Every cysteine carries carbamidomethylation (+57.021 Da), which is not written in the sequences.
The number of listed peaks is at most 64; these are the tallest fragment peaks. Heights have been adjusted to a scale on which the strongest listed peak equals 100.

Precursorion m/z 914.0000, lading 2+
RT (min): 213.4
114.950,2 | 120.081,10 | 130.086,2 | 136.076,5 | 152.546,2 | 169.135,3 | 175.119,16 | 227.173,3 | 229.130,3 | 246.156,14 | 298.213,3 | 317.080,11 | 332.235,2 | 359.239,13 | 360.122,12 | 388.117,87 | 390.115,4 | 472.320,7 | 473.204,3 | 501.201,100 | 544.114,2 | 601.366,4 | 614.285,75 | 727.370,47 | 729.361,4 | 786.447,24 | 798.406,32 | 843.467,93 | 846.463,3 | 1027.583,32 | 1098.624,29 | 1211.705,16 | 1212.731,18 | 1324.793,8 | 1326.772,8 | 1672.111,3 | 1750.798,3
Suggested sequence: MADAIILAIAGGQELLAR isolated at M+1
Conf.: 90%
Calculated mass: 1825.0132 Da
Intensity explained: 37%
Neutral mass: 1825.985 Da (M+1 peak)
Order taken from the database: M1-I5, I9-A10, G12-Q13
Marked peaks:
114.950,2 ? | 120.081,10 ? | 130.086,2 ? | 136.076,5 ? | 152.546,2 ? | 169.135,3 ? | 175.119,16 y1 | 227.173,3 ? | 229.130,3 y2-NH3 | 246.156,14 y2 | 298.213,3 internal-AII | 317.080,11 ? | 332.235,2 ? | 359.239,13 y3 | 360.122,12 ? | 388.117,87 ? | 390.115,4 ? | 472.320,7 y4 | 473.204,3 ? | 501.201,100 ? | 544.114,2 ? | 601.366,4 y5 | 614.285,75 ? | 727.370,47 ? | 729.361,4 ? | 786.447,24 y7 | 798.406,32 ? | 843.467,93 y8 | 846.463,3 ? | 1027.583,32 y10 | 1098.624,29 y11 | 1211.705,16 y12 | 1212.731,18 ? | 1324.793,8 y13 | 1326.772,8 ? | 1672.111,3 ? | 1750.798,3 ?

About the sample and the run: The sample comes from Homo sapiens. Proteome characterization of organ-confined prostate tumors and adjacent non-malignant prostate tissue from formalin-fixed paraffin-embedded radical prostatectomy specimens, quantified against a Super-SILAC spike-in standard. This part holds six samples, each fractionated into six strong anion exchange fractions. Sample details: material: prostate tissue, FFPE radical prostatectomy; method: Super-SILAC spike-in standard, Q Exactive; extract: whole cell protein extract, FASP digest, SAX fractionation. Enzyme: trypsin. Note that fragmentation was by HCD.